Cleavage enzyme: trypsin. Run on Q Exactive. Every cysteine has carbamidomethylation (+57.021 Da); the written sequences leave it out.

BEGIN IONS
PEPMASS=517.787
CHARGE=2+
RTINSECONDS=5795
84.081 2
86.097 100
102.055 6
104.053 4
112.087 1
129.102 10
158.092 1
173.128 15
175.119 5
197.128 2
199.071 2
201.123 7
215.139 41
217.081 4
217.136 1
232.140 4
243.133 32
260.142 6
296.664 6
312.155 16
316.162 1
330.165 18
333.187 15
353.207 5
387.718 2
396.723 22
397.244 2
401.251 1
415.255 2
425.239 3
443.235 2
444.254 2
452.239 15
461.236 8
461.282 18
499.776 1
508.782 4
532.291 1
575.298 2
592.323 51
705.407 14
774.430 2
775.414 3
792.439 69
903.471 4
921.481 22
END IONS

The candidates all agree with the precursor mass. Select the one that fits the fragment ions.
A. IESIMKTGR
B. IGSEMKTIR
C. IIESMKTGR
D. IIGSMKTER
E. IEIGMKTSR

A fits best. b and y ions matched: 13 for A, 2 for B, 7 for C, 2 for D and 5 for E.

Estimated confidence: almost certain
Labelled peaks: Imm-K-NH3 at 84.081 | Imm-L/I at 86.097 | Imm-E at 102.055 | Imm-M at 104.053 | Imm-R-NH3 at 112.087 | y1-NH3 at 158.092 | internal-SI-CO at 173.128 | y1 at 175.119 | internal-ES-H2O at 199.071 | internal-SI at 201.123 | a2 at 215.139 | internal-ES at 217.081 | y2 at 232.140 | b2 at 243.133 | internal-MK at 260.142 | y5++ at 296.664 | b3-H2O at 312.155 | y3-NH3 at 316.162 | b3 at 330.165 | y3 at 333.187 | y6++ at 353.207 | y7-H2O++ at 387.718 | y7++ at 396.723 | b4-H2O at 425.239 | y4-NH3 at 444.254 | y8-H2O++ at 452.239 | y4 at 461.282 | precursor-H2O++ at 508.782 | y5-NH3 at 575.298 | y5 at 592.323 | y6 at 705.407 | y7-H2O at 774.430 | y7-NH3 at 775.414 | y7 at 792.439 | y8-H2O at 903.471 | y8 at 921.481